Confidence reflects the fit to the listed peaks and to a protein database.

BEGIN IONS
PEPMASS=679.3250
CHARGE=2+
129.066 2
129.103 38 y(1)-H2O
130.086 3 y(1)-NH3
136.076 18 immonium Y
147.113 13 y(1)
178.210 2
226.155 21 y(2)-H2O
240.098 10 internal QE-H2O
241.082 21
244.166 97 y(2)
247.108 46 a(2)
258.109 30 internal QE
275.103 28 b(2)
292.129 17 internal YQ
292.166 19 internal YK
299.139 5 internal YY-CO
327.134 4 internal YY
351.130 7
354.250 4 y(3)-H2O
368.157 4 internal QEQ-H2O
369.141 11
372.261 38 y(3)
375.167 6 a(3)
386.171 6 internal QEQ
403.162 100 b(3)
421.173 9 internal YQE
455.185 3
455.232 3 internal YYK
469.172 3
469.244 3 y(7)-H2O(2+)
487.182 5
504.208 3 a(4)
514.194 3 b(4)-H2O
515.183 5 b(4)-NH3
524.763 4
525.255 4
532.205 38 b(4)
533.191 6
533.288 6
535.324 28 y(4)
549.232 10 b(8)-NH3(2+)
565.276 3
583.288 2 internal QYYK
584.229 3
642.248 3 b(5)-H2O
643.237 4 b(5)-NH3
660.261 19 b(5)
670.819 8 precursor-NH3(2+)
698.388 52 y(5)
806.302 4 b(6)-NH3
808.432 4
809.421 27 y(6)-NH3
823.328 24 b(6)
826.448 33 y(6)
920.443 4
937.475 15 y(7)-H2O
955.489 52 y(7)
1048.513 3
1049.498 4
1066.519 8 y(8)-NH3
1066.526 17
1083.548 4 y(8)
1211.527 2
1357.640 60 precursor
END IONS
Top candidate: (pyro)-QYQEQYYKPK
Probability: 99%
PTMs: cyclisation to pyroglutamate on the N-terminus
Formula: C64H88N14O19
Calculated mass: 1356.6350 Da
Precursor mass error: +0.3 ppm
Bonds covered: 8 of 9
Species: Trichoplusia ni
Observed mass: 1356.635 Da
Order not shown by the fragments: Q1-Y2

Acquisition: Species listed for the study: Spodoptera frugiperda and Trichoplusia ni. The sample: strain: High Five; material: cells; extract: tryptic peptides, high pH reversed-phase prefractionated; method: MaxQuant Andromeda peak list, HCD FTMS. Cleaved with trypsin. Peaks come from MaxQuant's processed lists, in which most multiply charged fragments are given as 1+.